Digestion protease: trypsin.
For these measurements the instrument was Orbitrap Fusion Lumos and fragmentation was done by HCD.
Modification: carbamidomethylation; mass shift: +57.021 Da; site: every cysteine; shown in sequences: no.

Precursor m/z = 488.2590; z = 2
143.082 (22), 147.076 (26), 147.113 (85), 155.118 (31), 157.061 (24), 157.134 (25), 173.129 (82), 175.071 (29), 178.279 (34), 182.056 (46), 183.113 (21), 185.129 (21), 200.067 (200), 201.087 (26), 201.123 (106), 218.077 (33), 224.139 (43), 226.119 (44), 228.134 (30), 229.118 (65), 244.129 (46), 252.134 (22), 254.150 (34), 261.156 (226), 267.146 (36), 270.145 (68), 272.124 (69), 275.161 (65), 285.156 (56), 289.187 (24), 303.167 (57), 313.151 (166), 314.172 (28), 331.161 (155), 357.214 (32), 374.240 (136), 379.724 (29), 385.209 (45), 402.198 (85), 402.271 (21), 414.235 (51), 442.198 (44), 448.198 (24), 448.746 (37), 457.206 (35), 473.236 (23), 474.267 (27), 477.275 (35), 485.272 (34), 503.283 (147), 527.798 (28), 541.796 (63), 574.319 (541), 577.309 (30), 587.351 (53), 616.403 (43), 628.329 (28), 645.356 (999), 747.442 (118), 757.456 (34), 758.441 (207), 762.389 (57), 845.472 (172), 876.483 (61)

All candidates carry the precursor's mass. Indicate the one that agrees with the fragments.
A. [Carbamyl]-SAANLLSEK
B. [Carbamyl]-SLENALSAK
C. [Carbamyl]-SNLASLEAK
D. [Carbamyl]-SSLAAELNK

D, peptide [Carbamyl]-SSLAAELNK.

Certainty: strong
Labelled peaks:
y1	147.11
y2	261.16
y3	374.24
y4	503.28
y5	574.32
y6	645.36
y7	758.44
y7²⁺	379.72
y8	845.47
b2	218.08
b3	331.16
b4	402.20
b5	473.24
y2-NH3	244.13
y3-NH3	357.21
y4-H2O	485.27
y6-NH3	628.33
y8-H2O²⁺	414.24
b2-H2O	200.07
b3-H2O	313.15
a3	303.17
internal AA	143.08
internal LA-CO	157.13
internal SL-CO	173.13
internal SL-H2O	183.11
internal LA	185.13
internal AE	201.09
internal SL	201.12
internal LN	228.13
internal AAE	272.12
internal AEL	314.17
internal LAAE	385.21